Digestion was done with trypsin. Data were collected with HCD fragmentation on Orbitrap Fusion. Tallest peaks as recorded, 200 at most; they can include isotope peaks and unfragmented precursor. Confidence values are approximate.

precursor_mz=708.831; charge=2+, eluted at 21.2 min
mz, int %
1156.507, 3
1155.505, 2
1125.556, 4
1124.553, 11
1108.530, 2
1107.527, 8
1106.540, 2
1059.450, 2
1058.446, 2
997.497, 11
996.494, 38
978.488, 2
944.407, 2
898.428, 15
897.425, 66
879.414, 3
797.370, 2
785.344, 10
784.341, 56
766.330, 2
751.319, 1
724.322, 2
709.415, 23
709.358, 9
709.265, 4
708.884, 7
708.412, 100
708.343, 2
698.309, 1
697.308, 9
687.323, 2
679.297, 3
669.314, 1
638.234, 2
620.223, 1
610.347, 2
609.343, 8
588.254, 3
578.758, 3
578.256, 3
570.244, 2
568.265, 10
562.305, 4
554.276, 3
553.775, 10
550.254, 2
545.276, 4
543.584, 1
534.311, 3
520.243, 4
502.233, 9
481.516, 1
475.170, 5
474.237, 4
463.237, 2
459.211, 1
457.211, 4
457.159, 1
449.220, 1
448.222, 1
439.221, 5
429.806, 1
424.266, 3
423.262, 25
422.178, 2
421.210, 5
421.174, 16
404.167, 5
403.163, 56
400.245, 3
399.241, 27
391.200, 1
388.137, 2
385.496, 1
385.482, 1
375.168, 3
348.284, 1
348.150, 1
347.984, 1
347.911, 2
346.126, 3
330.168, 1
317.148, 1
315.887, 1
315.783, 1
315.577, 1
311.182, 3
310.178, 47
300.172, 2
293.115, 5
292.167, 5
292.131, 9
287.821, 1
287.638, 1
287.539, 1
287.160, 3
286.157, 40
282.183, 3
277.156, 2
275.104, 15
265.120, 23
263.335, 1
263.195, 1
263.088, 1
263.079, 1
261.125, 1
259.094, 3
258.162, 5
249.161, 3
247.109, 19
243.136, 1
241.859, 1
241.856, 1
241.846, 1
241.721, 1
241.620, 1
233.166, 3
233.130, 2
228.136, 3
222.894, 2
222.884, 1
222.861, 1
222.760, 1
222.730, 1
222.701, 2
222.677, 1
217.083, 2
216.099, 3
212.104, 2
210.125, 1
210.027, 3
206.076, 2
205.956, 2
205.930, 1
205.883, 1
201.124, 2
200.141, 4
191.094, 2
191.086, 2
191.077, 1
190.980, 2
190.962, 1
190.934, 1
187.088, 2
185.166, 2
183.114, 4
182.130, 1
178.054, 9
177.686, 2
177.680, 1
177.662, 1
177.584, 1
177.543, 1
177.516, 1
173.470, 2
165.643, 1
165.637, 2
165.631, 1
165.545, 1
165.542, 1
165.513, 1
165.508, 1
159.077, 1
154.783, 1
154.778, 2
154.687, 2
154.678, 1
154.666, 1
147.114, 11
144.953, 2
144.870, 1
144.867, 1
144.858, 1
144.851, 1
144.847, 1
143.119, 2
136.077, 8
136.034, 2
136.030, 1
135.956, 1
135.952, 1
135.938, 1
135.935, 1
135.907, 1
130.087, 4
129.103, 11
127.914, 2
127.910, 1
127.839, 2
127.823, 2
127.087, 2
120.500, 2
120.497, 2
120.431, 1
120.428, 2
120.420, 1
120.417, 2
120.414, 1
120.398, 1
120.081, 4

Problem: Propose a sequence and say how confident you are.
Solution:
#1 EYQVLSEEEYK (0.99)

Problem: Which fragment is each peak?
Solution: 129.103: y1-H2O | 130.087: y1-NH3 | 136.077: Imm-Y | 147.114: y1 | 183.114: LS-H2O internal | 200.141: QV-CO internal | 201.124: LS internal | 217.083: SE internal | 228.136: QV internal | 259.094: EE internal | 265.120: a2 | 275.104: b2-H2O | 292.131: YQ internal | 292.167: y2-H2O | 293.115: b2 | 310.178: y2 | 311.182: y2 iso1 | 330.168: LSE internal | 346.126: SEE internal | 388.137: EEE internal | 391.200: YQV internal | 403.163: b3-H2O | 404.167: b3-H2O iso1 | 421.174: b3 | 421.210: y3-H2O | 422.178: b3 iso1 | 439.221: y3 | 459.211: LSEE internal | 475.170: SEEE internal | 502.233: b4-H2O | 520.243: b4 | 550.254: y4-H2O | 553.775: y9-H2O++ | 554.276: y9-H2O++ iso1 | 568.265: y4 | 679.297: y5-H2O | 697.308: y5 | 698.309: y5 iso1 | 766.330: y6-H2O | 784.341: y6 | 785.344: y6 iso1 | 879.414: y7-H2O | 897.425: y7 | 898.428: y7 iso1 | 978.488: y8-H2O | 996.494: y8 | 997.497: y8 iso1 | 1106.540: y9-H2O | 1107.527: y9-NH3 | 1108.530: y9-NH3 iso1 | 1124.553: y9 | 1125.556: y9 iso1

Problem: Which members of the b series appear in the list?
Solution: b2, b3 and b4.

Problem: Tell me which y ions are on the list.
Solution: y1, y2, y3, y4, y5, y6, y7, y8 and y9.

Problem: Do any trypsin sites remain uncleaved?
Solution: No, none.

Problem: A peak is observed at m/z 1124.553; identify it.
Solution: The m/z 1124.553 peak is y9, meaning the last 9 residues (QVLSEEEYK), charge 1+.